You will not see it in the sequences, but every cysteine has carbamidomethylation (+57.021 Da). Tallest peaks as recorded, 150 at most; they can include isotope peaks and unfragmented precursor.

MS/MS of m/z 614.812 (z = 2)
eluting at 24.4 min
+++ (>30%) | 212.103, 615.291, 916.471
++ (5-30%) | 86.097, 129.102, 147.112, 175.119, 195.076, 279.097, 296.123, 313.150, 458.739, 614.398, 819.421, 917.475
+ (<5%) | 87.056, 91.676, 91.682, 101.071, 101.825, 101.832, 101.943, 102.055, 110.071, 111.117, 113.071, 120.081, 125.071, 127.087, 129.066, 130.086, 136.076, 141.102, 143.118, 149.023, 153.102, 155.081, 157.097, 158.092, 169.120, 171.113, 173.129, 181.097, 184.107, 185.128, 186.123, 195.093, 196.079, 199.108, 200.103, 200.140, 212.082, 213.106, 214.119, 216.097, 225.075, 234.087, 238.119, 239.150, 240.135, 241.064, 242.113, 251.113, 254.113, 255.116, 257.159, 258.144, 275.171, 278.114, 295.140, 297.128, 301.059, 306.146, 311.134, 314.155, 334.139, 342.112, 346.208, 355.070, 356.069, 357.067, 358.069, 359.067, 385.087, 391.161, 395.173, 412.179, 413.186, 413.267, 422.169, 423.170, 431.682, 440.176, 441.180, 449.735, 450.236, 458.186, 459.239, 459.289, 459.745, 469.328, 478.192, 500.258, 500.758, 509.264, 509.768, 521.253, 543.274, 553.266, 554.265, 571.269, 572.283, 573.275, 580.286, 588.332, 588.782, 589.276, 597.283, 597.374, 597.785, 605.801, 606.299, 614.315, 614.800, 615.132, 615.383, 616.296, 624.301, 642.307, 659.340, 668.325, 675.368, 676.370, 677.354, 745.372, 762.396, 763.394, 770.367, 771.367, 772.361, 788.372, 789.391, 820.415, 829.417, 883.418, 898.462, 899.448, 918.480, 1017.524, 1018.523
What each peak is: 86.097 -> imm(L/I), 87.056 -> a1, 101.071 -> imm(Q), 102.055 -> imm(E), 127.087 -> int. PG-CO, 129.102 -> y1-H2O, 130.086 -> y1-NH3, 147.112 -> y1, 155.081 -> int. PG, 171.113 -> int. PT-CO, 181.097 -> int. PT-H2O, 184.107 -> a2, 185.128 -> int. LA, 195.076 -> b2-NH3, 196.079 -> b2-NH3 isotope, 199.108 -> int. PT, 200.103 -> int. AQ, 212.103 -> b2, 213.106 -> b2 isotope, 242.113 -> int. PGS, 257.159 -> y2-H2O, 258.144 -> y2-NH3, 275.171 -> y2, 295.140 -> b3-H2O, 296.123 -> b3-NH3, 297.128 -> b3-NH3 isotope, 313.150 -> b3, 314.155 -> b3 isotope, 346.208 -> y3, 449.735 -> y9-H2O++, 450.236 -> y9-H2O++ isotope, 458.186 -> int. PGSSE, 458.739 -> y9++, 459.239 -> y9++ isotope, 459.289 -> y4, 459.745 -> y9++ 2nd isotope, 500.258 -> y10-H2O++, 500.758 -> y10-H2O++ isotope, 509.264 -> y10++, 509.768 -> y10++ isotope, 571.269 -> int. PGSSEL, 588.332 -> y5, 605.801 -> precursor-H2O++, 606.299 -> precursor-NH3++, 675.368 -> y6, 676.370 -> y6 isotope, 745.372 -> y7-NH3, 762.396 -> y7, 763.394 -> y7 isotope, 819.421 -> y8, 883.418 -> b9, 898.462 -> y9-H2O, 899.448 -> y9-NH3, 916.471 -> y9, 917.475 -> y9 isotope, 918.480 -> y9 2nd isotope, 1017.524 -> y10, 1018.523 -> y10 isotope
Assignment: NPTPGSSELAQK, 0.99
PTMs: none
Molecular formula: C51H85N15O20
Explained intensity: 54%
Bonds covered: 10 of 11
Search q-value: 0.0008
Residues the ladder does not order: N1-P2

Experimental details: Sample conditions: material: liver. Digest: trypsin. Tandem mass spectra were obtained by HCD.